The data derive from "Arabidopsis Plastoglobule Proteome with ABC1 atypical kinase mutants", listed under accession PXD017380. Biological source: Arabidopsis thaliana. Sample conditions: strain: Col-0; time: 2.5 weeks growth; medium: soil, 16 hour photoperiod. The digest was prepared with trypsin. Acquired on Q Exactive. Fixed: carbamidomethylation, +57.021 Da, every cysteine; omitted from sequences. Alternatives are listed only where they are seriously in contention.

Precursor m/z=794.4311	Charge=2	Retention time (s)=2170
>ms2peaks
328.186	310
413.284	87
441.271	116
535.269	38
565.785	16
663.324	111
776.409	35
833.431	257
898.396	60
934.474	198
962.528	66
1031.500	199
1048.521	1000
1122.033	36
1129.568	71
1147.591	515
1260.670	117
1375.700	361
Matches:
- VLDLVNTGIQCSLR - almost certain
Molecular formula: C67H118N20O22S; Monoisotopic mass: 1586.8450 Da; Mass error: +1.6 ppm; Share of listed intensity explained: 91%; Cleavages seen: 9 of 13; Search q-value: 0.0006; Neutral mass: 1586.848 Da; Order not fixed by the main ion series: V1-L2, C11-R14
Explained peaks: [(535.269, "y4"), (663.324, "y5"), (776.409, "y6"), (833.431, "y7"), (934.474, "y8"), (1048.521, "y9"), (1147.591, "y10"), (1260.670, "y11"), (1375.700, "y12"), (328.186, "b3"), (441.271, "b4"), (1031.500, "y9-NH3"), (565.785, "y10-NH3++")]